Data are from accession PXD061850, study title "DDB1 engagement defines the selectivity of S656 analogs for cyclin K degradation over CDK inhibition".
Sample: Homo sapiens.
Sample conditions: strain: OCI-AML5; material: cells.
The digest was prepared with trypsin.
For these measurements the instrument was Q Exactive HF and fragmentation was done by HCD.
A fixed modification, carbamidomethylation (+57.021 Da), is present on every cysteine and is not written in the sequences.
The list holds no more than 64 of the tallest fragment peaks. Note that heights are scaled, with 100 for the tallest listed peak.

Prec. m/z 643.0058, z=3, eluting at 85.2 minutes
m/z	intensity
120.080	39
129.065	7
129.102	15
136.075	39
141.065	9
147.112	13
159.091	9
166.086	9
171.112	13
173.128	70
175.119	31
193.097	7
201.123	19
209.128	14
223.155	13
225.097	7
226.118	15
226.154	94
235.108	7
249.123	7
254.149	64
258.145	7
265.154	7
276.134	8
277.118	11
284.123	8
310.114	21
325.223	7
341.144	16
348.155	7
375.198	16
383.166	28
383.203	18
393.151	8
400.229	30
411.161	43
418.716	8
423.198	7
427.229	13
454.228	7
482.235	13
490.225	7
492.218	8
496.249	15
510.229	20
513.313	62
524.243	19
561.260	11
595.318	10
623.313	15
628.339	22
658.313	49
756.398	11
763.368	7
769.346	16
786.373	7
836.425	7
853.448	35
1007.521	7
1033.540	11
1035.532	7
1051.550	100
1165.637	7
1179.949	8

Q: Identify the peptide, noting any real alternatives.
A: (+26)-NLVTGDHIPTPQDLPQR, strong

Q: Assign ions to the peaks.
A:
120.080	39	?
129.065	7	?
129.102	15	?
136.075	39	?
141.065	9	b1
147.112	13	?
159.091	9	?
166.086	9	?
171.112	13	?
173.128	70	int VT-CO
175.119	31	y1
193.097	7	?
201.123	19	int VT
209.128	14	?
223.155	13	?
225.097	7	?
226.118	15	int PQ
226.154	94	a2
235.108	7	?
249.123	7	?
254.149	64	b2
258.145	7	int VTG
265.154	7	?
276.134	8	?
277.118	11	?
284.123	8	?
310.114	21	int GDH
325.223	7	a3
341.144	16	int PQD
348.155	7	?
375.198	16	?
383.166	28	?
383.203	18	y3-NH3
393.151	8	?
400.229	30	y3
411.161	43	int TGDH
418.716	8	y7-NH3^2+
423.198	7	int GDHI
427.229	13	y7^2+
454.228	7	int PQDL
482.235	13	?
490.225	7	?
492.218	8	?
496.249	15	?
510.229	20	?
513.313	62	y4
524.243	19	?
561.260	11	?
595.318	10	?
623.313	15	?
628.339	22	y5
658.313	49	?
756.398	11	y6
763.368	7	b7
769.346	16	?
786.373	7	?
836.425	7	y7-NH3
853.448	35	y7
1007.521	7	?
1033.540	11	y9-H2O
1035.532	7	?
1051.550	100	y9
1165.637	7	?
1179.949	8	?

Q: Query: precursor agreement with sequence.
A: Calculated m/z: 643.0059; error: -0.2 ppm.

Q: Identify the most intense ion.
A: mz=1051.550; ion=y9; description=the last 9 residues (PTPQDLPQR), charge 1+